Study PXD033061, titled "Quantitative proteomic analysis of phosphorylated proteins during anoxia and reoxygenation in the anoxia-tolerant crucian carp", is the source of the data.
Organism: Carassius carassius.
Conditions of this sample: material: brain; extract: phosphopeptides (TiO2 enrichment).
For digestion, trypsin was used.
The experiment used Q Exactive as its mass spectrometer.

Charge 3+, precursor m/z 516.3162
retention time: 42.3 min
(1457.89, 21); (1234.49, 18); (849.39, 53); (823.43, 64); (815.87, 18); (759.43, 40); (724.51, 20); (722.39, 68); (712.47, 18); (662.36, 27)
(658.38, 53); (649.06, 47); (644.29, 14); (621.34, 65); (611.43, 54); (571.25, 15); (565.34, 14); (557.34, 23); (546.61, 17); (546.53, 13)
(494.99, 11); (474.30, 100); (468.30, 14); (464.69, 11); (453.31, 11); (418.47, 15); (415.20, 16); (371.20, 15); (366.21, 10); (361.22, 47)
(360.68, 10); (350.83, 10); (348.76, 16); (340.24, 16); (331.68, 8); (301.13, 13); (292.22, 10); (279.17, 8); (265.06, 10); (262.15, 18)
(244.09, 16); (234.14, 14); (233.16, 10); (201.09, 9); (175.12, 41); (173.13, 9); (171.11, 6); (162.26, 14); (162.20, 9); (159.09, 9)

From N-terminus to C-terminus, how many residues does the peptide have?
Peptide length = 14 residues.

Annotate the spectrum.
  175.12 y(1)
  262.15 y(2)
  361.22 y(3)
  474.30 y(4)
  621.34 y(5)
  722.39 y(6)
  823.43 y(7)
  611.43 b(6)
  724.51 b(7)
  557.34 y(5)-CH4SO
  759.43 y(7)-CH4SO
  494.99 parent-CH4SO^3

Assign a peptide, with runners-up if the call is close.
KLKGAILTTM[+15.9949]LVSR (confidence 0.99)

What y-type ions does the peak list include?
y1, y2, y3, y4, y5, y6 and y7.

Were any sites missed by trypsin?
Missed after K1 and K3; count 2.

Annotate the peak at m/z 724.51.
Peak at m/z 724.51, assigned b(7): the first 7 residues (KLKGAIL), charge 1+.

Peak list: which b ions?
b6 and b7.